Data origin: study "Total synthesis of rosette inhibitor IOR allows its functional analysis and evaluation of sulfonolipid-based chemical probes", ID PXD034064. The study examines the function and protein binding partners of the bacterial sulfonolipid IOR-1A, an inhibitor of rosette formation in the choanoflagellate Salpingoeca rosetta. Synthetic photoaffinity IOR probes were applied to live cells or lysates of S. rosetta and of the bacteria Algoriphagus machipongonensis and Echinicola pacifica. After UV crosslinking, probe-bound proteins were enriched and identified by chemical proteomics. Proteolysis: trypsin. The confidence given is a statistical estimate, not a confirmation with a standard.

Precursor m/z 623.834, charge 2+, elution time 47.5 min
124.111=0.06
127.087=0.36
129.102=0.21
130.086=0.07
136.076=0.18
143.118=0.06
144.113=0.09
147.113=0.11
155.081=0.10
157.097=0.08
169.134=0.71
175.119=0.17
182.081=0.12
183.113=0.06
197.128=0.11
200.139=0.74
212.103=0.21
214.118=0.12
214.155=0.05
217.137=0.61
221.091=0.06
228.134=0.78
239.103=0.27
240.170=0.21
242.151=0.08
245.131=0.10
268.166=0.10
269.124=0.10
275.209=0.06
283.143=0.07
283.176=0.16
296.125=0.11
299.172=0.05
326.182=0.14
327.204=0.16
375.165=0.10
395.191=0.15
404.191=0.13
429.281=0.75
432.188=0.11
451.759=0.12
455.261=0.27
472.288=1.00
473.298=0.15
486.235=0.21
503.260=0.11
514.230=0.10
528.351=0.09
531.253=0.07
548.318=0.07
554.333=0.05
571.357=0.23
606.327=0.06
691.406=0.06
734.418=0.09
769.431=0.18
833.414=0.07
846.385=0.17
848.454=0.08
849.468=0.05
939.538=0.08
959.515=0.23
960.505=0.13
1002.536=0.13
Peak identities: 147.113 -> y1 | 472.288 -> y4 | 571.357 -> y5 | 734.418 -> y6 | 848.454 -> y7 | 1002.536 -> y9 | 245.131 -> b2 | 129.102 -> y1-18 | 130.086 -> y1-17 | 455.261 -> y4-17 | 554.333 -> y5-17 | 217.137 -> a2 | 269.124 -> int(GPN) | 326.182 -> int(PGK(carb)) | 375.165 -> int(PNY) | 432.188 -> int(GPNY) | 136.076 -> imm Y
Candidate: IMGPNYVPGK(carb)K - probable, 85%
Elemental formula: C56H91N15O15S
Monoisotopic mass: 1245.6540 Da
Source protein: Elongation factor 2 (PTSG_10759, F2UQA6)
Location: 411-421
Precursor neutral mass: 1245.653 Da
Residues whose order the peaks leave open: I1-M2, G3-P4, P8-K10